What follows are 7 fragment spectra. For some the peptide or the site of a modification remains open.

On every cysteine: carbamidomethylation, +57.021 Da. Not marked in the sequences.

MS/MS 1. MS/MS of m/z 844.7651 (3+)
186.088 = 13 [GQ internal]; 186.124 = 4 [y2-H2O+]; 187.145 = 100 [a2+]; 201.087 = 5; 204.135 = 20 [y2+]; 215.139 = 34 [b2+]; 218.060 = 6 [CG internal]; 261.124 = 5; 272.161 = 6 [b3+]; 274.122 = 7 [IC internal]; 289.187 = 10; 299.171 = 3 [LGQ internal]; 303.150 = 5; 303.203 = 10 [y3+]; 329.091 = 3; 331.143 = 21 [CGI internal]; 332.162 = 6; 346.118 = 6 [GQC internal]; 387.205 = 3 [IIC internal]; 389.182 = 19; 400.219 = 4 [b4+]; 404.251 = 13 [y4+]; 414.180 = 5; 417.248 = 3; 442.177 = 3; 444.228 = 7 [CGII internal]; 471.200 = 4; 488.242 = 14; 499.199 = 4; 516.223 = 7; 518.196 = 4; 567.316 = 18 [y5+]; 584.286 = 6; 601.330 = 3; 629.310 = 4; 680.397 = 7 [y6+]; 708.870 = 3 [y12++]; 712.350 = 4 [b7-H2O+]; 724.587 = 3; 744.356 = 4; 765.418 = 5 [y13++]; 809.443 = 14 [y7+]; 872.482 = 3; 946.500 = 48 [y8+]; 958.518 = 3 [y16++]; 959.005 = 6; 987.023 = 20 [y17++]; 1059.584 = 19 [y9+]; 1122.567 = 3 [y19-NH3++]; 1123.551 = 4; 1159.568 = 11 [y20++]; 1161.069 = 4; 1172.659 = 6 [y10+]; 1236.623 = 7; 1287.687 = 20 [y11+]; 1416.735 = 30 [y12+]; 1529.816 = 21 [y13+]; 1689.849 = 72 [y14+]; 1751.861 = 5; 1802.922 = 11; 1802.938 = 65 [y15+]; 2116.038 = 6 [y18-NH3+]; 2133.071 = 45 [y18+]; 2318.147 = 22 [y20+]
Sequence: TLGQCGIICIEDLIHEIYTVGK (confident, 99%)

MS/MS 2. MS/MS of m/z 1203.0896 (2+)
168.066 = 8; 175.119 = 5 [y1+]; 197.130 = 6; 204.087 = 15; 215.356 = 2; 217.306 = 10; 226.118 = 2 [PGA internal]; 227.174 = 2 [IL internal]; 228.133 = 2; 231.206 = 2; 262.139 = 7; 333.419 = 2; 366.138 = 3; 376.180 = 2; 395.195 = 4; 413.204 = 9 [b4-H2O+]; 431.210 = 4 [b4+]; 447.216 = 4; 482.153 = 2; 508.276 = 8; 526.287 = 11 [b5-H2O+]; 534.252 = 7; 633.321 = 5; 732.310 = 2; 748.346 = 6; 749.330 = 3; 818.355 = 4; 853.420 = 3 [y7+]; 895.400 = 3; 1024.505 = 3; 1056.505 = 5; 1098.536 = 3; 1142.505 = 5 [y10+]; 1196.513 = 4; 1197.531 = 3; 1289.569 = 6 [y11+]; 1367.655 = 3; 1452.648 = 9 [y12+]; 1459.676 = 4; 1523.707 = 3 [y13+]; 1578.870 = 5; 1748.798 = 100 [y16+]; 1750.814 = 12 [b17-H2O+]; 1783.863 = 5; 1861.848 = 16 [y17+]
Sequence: ETVTILPGAAYFSSDESFAMIR (probable, 90%)

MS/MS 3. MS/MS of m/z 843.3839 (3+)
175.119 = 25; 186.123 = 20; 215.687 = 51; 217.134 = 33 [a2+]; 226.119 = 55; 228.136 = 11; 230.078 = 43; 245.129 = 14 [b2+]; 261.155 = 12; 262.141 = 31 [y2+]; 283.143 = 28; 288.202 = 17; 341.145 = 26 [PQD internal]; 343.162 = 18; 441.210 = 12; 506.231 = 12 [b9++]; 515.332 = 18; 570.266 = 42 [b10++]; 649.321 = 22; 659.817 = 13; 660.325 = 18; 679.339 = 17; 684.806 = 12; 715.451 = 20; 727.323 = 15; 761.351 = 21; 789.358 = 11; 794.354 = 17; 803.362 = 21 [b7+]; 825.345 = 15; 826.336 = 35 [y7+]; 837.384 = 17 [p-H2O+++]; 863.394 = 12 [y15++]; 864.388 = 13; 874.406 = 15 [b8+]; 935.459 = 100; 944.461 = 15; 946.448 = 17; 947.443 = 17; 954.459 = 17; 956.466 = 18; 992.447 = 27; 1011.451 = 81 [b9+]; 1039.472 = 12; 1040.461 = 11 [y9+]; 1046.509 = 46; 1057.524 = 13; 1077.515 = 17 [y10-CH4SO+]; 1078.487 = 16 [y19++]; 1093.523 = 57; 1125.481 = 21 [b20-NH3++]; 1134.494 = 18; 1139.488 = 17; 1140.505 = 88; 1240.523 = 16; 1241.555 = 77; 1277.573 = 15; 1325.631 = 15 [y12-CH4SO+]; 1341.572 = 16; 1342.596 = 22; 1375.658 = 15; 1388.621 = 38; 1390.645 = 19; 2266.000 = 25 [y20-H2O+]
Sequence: FPQDSLDAHQFTTTINTM(+15.99)SDDK (likely, 70%); alternatively FPQDSLDAHQFTTTINTM(+15.99)SDNK selected as M+1 (unlikely, 20%)

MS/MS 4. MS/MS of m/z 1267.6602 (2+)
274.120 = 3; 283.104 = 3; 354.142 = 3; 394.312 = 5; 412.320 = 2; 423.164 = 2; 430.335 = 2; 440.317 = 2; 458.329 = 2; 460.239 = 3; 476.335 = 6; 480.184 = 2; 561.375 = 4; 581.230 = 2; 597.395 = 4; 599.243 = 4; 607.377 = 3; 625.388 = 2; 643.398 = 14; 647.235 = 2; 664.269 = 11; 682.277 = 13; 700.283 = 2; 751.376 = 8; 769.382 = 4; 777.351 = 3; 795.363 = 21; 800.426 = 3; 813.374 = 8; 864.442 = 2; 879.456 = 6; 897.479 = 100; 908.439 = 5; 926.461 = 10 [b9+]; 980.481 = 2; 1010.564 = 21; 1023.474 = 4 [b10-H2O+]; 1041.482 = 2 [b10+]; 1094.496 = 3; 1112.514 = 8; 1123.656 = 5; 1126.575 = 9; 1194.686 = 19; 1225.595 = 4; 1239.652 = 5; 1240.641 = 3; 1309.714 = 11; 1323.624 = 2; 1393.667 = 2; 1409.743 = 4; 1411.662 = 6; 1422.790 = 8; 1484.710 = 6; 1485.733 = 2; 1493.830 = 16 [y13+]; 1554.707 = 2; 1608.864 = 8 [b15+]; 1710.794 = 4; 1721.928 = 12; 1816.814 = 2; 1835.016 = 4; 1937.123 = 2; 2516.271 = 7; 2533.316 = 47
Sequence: SQPSLREAGDLRAQVAM(+15.99)YLGISR (possible, 60%); alternatively something unlisted (possible, 40%)

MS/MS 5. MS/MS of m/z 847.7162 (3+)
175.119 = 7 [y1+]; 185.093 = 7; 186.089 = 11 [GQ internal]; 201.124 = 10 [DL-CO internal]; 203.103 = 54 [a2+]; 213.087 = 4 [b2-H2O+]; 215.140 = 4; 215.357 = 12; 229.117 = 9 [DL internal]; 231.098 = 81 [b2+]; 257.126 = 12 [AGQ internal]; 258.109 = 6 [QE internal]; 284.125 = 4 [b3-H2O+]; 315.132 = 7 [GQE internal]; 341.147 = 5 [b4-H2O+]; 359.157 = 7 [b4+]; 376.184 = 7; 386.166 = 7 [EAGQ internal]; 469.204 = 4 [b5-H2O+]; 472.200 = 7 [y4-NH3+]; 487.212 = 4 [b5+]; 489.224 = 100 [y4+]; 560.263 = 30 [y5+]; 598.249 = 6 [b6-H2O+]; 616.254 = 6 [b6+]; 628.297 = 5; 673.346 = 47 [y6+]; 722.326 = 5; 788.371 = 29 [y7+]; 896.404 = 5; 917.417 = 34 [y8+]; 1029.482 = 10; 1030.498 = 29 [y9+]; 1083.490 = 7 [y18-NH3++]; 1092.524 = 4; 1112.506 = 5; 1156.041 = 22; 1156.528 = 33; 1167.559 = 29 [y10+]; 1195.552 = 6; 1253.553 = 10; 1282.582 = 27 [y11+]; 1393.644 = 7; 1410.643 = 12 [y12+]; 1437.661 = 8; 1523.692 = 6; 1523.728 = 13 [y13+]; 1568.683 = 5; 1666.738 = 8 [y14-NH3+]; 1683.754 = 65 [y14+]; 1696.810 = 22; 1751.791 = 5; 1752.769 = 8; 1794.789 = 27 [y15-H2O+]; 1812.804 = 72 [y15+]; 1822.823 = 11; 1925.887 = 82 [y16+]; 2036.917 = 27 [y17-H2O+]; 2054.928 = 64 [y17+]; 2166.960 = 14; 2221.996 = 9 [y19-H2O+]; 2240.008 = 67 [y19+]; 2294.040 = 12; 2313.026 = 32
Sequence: TEAGQELECLQDHLEDLAPGCR (confident, 99%)

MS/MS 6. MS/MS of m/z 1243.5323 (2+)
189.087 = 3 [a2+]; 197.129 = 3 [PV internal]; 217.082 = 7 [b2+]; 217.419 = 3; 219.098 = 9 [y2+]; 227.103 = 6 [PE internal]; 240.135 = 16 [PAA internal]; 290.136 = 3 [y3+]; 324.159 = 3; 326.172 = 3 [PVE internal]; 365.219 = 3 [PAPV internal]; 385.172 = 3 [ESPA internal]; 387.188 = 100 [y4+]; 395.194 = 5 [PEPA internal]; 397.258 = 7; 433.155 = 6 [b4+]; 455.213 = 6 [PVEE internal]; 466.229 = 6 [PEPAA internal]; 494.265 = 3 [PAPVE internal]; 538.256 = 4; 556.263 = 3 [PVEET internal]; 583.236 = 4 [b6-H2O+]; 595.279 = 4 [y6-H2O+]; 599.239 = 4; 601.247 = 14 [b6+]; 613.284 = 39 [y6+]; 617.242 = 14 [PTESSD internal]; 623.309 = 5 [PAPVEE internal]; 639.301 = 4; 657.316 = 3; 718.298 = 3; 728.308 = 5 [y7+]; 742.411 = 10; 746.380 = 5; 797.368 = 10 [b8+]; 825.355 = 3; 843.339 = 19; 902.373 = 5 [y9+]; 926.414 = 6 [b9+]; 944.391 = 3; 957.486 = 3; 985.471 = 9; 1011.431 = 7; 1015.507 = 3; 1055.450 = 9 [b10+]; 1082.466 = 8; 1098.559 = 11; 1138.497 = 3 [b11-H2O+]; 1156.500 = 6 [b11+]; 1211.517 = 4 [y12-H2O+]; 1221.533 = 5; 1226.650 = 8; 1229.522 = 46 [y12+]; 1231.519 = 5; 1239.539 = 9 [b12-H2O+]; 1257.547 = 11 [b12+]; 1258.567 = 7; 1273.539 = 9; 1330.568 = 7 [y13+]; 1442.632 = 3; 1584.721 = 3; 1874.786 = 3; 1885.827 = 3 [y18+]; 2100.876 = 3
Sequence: SEESPAPVEETTPTESSDPEPAAE (confident, 99%)

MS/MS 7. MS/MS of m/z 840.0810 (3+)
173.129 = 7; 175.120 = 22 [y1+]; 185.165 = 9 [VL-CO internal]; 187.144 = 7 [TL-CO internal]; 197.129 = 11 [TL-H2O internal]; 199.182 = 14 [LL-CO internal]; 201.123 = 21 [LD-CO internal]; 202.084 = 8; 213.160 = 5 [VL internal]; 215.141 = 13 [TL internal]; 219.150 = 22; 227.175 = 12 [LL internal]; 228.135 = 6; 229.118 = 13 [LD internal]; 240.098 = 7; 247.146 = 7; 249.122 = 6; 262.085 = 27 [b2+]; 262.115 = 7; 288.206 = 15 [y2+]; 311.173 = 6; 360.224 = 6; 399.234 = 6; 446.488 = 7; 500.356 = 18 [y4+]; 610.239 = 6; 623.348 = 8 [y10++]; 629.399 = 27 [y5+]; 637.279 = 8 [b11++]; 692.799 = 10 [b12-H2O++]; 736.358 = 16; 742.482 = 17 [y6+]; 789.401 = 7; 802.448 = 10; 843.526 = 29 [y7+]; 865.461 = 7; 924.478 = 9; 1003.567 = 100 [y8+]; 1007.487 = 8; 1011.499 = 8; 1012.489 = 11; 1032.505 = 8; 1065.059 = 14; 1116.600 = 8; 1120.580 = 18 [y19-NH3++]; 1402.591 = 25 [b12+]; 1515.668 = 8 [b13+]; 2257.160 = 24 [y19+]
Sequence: TCEALLDHGFEEICTLEVLLR (confident, 99%)

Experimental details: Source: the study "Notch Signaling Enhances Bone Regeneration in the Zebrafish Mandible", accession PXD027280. The sample under study is from Danio rerio. Homogenized mandible tissue protein (200 µg) digested by FASP with LysC and trypsin, C18 desalted; nanoUPLC 180 min reversed-phase gradient on Q Exactive HF, positive ESI, Top15 data-dependent HCD. Peptides were produced with trypsin as the protease. The measurements were made on Q Exactive HF. Fragment m/z values are singly charged equivalents where a charge could be assigned, and as recorded otherwise.